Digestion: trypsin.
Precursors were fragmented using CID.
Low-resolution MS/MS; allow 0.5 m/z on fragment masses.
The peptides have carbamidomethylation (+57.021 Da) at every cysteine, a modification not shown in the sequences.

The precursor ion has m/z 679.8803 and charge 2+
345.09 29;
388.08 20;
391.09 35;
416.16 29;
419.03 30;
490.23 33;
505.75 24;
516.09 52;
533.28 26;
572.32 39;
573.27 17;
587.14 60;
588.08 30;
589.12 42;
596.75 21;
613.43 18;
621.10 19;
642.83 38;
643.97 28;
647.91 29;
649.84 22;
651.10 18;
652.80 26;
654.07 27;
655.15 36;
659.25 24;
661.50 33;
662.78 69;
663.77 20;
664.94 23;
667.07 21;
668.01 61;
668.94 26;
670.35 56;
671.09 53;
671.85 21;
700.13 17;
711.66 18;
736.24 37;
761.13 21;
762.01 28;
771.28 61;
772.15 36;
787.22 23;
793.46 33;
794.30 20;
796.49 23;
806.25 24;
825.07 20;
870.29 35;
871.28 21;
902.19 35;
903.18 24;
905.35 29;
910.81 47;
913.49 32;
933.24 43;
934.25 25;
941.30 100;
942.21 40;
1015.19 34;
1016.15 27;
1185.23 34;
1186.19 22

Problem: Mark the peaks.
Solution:
ion	m/z
y3	388.08
y4	516.09
y5	587.14
y5 iso1	588.08
b6	659.25
p-H2O++	671.09
y6	700.13
y7	787.22
y8	902.19
y8 iso1	903.18
y9	1015.19
y9 iso1	1016.15

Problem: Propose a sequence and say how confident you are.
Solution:
1. LTELDSIAQQLK | 0.95

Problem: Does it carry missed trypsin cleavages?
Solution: Zero.

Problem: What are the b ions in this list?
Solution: b6.

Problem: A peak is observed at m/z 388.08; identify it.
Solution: Identity of m/z 388.08: y3 - the last 3 residues (QLK), charge 1+.

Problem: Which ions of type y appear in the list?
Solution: y3, y4, y5, y6, y7, y8 and y9.